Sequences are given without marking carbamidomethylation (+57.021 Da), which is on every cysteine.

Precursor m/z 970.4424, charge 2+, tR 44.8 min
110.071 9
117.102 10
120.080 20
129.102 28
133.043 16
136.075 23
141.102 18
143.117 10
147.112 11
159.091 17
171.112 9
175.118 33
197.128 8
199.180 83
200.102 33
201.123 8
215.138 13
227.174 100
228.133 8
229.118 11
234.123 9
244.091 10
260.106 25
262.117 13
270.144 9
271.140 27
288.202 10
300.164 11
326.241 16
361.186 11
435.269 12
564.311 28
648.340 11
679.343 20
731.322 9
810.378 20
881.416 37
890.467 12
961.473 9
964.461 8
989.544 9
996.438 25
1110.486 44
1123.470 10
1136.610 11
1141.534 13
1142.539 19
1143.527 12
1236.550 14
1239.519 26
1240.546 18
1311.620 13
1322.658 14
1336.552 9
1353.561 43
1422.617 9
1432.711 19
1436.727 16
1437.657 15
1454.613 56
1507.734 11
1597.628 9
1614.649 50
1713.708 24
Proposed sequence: LIVCTNENDAMDEFLR
Assignment confidence: 0.99
PTMs: only the fixed ones
Chemical formula: C81H130N22O29S2
Calculated mass: 1938.8815 Da
Intensity explained: 57%
Measured neutral mass: 1938.870 Da
Order not fixed by the main ion series: none
Interpreted peaks: 120.080 [imm. F]; 133.043 [imm. C(cam)]; 175.118 [y_1]; 199.180 [a_2]; 227.174 [b_2]; 244.091 [internal NE]; 260.106 [internal VC]; 288.202 [y_2]; 326.241 [b_3]; 435.269 [y_3]; 564.311 [y_4]; 679.343 [y_5]; 810.378 [y_6]; 881.416 [y_7]; 996.438 [y_8]; 1110.486 [y_9]; 1239.519 [y_10]; 1336.552 [y_11-NH3]; 1353.561 [y_11]; 1454.613 [y_12]; 1597.628 [y_13-NH3]; 1614.649 [y_13]; 1713.708 [y_14]
Further peaks fit a co-eluting peptide: AQAYANGEFVELTEASLK (2+, m/z 970.98): 147.112 [y_1]; 200.102 [b_2]; 271.140 [b_3]; 989.544 [y_9]; 1136.610 [y_10]; 1436.727 [y_13]

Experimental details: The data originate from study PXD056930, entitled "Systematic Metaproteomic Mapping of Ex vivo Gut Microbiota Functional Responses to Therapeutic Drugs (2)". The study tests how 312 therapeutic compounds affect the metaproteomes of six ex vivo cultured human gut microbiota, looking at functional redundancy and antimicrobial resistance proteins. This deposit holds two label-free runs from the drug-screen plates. The sample: organism: human gut metagenome; material: feces (ex vivo cultured gut microbiota). Cleavage enzyme: trypsin. How were the spectra acquired? On Orbitrap Exploris 480, using HCD.